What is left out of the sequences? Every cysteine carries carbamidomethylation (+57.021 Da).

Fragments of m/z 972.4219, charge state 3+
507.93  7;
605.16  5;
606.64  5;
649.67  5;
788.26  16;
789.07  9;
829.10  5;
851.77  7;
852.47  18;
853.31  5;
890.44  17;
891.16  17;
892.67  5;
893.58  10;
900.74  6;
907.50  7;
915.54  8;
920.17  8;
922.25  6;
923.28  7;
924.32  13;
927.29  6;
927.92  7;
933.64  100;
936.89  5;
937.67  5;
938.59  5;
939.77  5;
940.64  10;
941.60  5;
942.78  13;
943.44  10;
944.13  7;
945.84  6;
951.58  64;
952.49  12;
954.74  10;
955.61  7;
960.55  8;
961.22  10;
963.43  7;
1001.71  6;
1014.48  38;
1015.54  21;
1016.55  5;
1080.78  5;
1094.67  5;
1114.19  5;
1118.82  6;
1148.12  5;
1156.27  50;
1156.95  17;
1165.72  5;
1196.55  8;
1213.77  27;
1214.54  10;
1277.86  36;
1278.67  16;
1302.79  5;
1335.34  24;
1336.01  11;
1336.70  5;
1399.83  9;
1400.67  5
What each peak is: b9^2 (507.93); y5 (605.16); b14^2 (788.26); y13^2 or b15^2 (852.47); b22^3 (890.44); b8 or y7 (915.54); b23^3 (933.64); y15^2 (951.58); b9 (1014.48); b9 iso1 (1015.54); b19^2 (1156.27); b20^2 (1213.77); b21^2 (1277.86); b22^2 (1335.34); b23^2 (1399.83)
Likeliest peptide: KHDNSEGFVPTSYIQCHFYDQDEV [probable]
Mods: only the fixed ones
Calculated monoisotopic mass: 2914.2504 Da
Precursor error: -2.3 ppm
Intensity explained: 54%
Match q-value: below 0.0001
Observed mass: 2914.244 Da
Stretches of unproven order: K1-V9, P10-I14, Q15-Y19

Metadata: The biological source of the sample is Magallana gigas. Sample conditions: material: gill mitochondria; extract: phosphoprotein-enriched mitochondrial proteins. Protein digestion was performed with trypsin. Fragment masses are of low resolution, good to about 0.5 m/z.